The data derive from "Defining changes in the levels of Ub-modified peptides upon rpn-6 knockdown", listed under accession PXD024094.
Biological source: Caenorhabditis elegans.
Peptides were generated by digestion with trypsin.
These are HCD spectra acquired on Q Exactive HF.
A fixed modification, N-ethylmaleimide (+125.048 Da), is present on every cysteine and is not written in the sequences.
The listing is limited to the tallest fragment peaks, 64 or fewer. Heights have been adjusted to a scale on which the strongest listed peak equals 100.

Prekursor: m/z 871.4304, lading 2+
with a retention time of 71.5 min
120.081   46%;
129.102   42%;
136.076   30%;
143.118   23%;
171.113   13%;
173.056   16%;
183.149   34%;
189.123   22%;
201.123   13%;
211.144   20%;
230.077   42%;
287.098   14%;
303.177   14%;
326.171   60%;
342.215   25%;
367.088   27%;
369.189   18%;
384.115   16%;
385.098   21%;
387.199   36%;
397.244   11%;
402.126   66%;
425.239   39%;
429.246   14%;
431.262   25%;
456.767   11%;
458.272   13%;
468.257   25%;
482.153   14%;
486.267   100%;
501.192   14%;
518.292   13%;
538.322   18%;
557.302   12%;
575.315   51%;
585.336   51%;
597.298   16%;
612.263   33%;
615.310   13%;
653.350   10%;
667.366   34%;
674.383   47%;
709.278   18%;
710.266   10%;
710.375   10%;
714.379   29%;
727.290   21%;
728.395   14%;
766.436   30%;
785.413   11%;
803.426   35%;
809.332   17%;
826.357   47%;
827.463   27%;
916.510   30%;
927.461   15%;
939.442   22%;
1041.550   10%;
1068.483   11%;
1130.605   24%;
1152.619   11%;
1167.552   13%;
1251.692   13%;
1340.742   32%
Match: GDNDPIDVIEVGSK[GG]VA
Assignment confidence: 0.99
Monoisotopic mass: 1740.8530 Da
Mass error: -3.9 ppm
Explained intensity: 69%
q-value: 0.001
Species: Caenorhabditis elegans
Precursor neutral mass: 1740.846 Da
Peptide ends: one end was not made by the enzyme
Order taken from the database: G1-D2, P5-I6, V15-A16
Annotated peaks: 171.113 y(2)-H2O; 173.056 b(2); 183.149 internal PI-CO; 189.123 y(2); 211.144 internal PI; 230.077 internal DN; 287.098 b(3); 326.171 internal DPI; 342.215 internal K[GG]V; 369.189 internal GSK[GG]-H2O; 384.115 b(4)-H2O; 385.098 b(4)-NH3; 387.199 internal GSK[GG]; 402.126 b(4); 425.239 internal PIDV; 429.246 internal SK[GG]V; 431.262 y(3); 482.153 b(5)-NH3; 486.267 internal VGSK[GG]; 518.292 y(4); 538.322 internal PIDVI; 557.302 y(5)-H2O; 575.315 y(5); 612.263 b(6); 667.366 internal PIDVIE; 674.383 y(6); 709.278 b(7)-H2O; 710.266 b(7)-NH3; 727.290 b(7); 728.395 y(13)^2; 785.413 y(14)^2; 803.426 y(7); 809.332 b(8)-NH3; 826.357 b(8); 916.510 y(8); 939.442 b(9); 1068.483 b(10); 1130.605 y(10); 1167.552 b(11); 1340.742 y(12)